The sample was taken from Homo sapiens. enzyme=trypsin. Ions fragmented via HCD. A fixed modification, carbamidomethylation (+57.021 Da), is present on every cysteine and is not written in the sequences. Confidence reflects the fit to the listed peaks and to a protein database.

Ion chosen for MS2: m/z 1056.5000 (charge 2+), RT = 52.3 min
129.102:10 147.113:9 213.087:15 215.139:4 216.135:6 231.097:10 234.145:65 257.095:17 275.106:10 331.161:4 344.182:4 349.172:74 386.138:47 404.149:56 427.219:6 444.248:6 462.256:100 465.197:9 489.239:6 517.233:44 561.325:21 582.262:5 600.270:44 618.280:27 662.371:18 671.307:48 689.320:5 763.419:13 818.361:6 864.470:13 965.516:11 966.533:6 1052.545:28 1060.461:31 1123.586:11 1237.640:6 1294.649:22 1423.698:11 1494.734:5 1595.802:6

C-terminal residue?
K = lysine.

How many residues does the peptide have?
It contains 20 residues.

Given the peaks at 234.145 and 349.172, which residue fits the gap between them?
The match is aspartate (D): gap 115.027, residue mass 115.027.

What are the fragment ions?
147.113 is y1 | 234.145 is y2 | 349.172 is y3 | 462.256 is y4 | 561.325 is y5 | 662.371 is y6 | 763.419 is y7 | 864.470 is y8 | 965.516 is y9 | 1052.545 is y10 | 1123.586 is y11 | 1294.649 is y13 | 1423.698 is y14 | 1494.734 is y15 | 275.106 is b2 | 404.149 is b3 | 517.233 is b4 | 618.280 is b5 | 689.320 is b6 | 818.361 is b7 | 1060.461 is b10 | 129.102 is y1-H2O | 216.135 is y2-H2O | 331.161 is y3-H2O | 444.248 is y4-H2O | 257.095 is b2-H2O | 386.138 is b3-H2O | 600.270 is b5-H2O | 671.307 is b6-H2O | 489.239 is a4 | 213.087 is internal-TE-H2O | 215.139 is internal-IT | 231.097 is internal-TE | 344.182 is internal-TEI

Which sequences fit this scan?
(ac)-MTEITAEGNASTTTTVIDSK
Confidence: very strong, 99%
Alternative assignments: n/a